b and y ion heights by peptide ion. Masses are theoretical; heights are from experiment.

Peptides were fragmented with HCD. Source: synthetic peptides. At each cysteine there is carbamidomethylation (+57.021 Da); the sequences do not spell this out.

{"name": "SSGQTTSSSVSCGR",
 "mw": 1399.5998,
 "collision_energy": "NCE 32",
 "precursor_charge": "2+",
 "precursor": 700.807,
 "masses": [175.071, 232.140, 360.151, 392.171, 461.199, 479.203, 578.271, 665.304, 752.336, 839.368, 922.411, 940.415, 1041.463, 1226.543],
 "heights": [30, 6, 11, 9, 8, 34, 20, 28, 39, 80, 6, 92, 100, 7],
 "annotation": ["b2", "y2", "b4", "y3", "b5", "y4", "y5", "y6", "y7", "y8", "b10", "y9", "y10", "y12"]}

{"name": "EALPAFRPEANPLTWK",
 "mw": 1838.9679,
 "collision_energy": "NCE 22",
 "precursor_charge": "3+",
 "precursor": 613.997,
 "masses": [201.087, 314.171, 393.219, 606.330, 644.377, 679.864, 715.383, 763.909, 820.451],
 "heights": [18, 8, 2, 4, 1, 8, 8, 100, 6],
 "annotation": ["b2", "b3", "b7++", "y10++", "y5", "y11++", "y12++", "y13++", "y14++"]}

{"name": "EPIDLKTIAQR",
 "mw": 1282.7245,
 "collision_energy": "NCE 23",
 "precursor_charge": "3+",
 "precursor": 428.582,
 "masses": [303.178, 358.724, 374.215, 415.266, 472.780, 487.299, 529.322, 588.346],
 "heights": [8, 27, 65, 31, 100, 15, 42, 15],
 "annotation": ["y2", "y6++", "y3", "y7++", "y8++", "y4", "y9++", "y5"]}